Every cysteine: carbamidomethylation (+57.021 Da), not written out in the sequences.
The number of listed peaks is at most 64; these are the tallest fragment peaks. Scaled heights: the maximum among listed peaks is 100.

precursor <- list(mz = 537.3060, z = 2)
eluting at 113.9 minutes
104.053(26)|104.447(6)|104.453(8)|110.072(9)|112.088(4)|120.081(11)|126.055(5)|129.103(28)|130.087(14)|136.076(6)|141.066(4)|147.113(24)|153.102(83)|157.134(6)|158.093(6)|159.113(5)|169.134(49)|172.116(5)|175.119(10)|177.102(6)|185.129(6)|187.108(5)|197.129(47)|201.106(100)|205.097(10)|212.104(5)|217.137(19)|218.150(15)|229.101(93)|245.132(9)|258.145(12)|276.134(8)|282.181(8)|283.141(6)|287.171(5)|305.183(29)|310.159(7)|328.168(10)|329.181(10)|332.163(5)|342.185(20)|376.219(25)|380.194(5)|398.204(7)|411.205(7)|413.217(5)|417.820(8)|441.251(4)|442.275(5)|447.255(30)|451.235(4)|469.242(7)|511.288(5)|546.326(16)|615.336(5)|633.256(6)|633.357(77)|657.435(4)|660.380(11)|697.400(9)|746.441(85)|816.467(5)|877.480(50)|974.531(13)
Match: VPMISVAASAK [very strong]
Modifications: none | Molecular formula: C47H84N12O14S | Theoretical neutral mass: 1072.5951 Da | Intensity explained: 73% | Source protein: Oligopeptide ABC transporter, oligopeptide-binding protein (L490_3575, A0ABR4RJC3) | Residues: 112-122 | Measured neutral mass: 1072.597 Da
Explained peaks: 104.053 immonium M | 129.103 y1-H2O | 130.087 y1-NH3 | 147.113 y1 | 159.113 int SV-CO | 169.134 a2 | 187.108 int SV | 197.129 b2 | 201.106 int PM-CO | 217.137 int MI-CO | 218.150 y2 | 229.101 int PM | 245.132 int MI | 258.145 int SVA | 287.171 y3-H2O | 305.183 y3 | 310.159 b3-H2O | 328.168 b3 | 329.181 int SVAA | 332.163 int MIS | 342.185 int PMI | 376.219 y4 | 441.251 b4 | 447.255 y5 | 546.326 y6 | 633.357 y7 | 746.441 y8 | 877.480 y9 | 974.531 y10

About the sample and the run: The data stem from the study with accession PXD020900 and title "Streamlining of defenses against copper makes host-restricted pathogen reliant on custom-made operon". The sample derives from Bordetella bronchiseptica. The sample: material: cells; medium: Stainer-Scholte medium. Protein cleavage by trypsin. MS used: Q Exactive.